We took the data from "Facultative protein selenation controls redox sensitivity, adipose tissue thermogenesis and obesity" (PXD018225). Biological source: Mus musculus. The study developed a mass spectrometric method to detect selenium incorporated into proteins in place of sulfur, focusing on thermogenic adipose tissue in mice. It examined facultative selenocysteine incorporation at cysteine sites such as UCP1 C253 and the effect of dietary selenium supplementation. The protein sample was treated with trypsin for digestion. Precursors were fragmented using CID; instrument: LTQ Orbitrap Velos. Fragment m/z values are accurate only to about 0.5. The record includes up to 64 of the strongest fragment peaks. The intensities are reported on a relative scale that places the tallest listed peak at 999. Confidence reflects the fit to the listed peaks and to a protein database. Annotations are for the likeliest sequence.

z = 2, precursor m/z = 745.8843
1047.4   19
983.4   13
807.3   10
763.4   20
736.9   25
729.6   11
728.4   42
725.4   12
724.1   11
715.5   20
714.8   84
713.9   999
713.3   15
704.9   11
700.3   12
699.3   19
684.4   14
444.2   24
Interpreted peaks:
728.4 y5
444.2 b2
763.4 b5
736.9 p-H2O^2+
Candidates, best first:
- [TMT6plex]-VDGM[Oxidation]DILC[Nethylmaleimide]VR (prob. 60%)
- something else (prob. 40%)
Precursor neutral mass: 1489.754 Da